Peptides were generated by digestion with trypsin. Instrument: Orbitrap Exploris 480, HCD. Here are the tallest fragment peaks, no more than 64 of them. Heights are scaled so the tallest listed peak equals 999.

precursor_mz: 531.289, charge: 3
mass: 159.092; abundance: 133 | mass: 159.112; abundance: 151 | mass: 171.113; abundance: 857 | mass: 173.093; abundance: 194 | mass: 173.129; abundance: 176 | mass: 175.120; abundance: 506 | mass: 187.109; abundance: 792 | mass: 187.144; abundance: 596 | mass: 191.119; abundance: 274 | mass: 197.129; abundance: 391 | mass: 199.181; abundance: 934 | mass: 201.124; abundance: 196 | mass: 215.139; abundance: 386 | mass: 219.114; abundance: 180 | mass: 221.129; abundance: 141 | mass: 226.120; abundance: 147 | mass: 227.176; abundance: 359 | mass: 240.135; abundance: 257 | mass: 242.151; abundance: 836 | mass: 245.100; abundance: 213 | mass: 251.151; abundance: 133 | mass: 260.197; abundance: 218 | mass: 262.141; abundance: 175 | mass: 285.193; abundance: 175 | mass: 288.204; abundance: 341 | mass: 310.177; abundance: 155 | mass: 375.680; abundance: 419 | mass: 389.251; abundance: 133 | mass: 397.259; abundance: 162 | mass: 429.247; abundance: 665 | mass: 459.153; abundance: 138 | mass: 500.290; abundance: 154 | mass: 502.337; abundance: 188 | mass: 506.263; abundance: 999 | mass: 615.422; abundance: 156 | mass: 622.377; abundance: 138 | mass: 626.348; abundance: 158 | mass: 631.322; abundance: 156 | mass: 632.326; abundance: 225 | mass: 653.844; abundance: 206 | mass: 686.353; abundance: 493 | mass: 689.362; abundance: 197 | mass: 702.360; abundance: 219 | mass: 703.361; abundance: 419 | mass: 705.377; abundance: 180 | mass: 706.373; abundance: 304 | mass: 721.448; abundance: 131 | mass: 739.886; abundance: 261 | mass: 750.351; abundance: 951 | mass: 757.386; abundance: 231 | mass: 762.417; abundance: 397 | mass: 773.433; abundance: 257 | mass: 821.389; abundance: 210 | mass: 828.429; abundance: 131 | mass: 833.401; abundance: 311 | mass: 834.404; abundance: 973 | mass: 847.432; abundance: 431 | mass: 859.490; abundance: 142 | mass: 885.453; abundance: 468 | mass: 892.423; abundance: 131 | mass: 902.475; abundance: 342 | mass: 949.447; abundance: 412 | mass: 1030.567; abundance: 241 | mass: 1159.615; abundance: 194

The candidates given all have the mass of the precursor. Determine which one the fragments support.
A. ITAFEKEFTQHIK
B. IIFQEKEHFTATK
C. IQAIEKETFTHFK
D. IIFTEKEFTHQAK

Answer: A

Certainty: 0.99
Fragment assignments: y2 +IK = 260.197 | y3 +H = 397.259 | y6 +FTQ = 773.433 | y7 +E = 902.475 | y8 +K = 1030.567 | y9 +E = 1159.615 | y10^2 +F = 653.844 | y11^2 +A = 689.362 | y12^2 +T = 739.886 | b2 +IT = 215.139 | y7-NH3 = 885.453 | b2-H2O = 197.129 | a2 = 187.144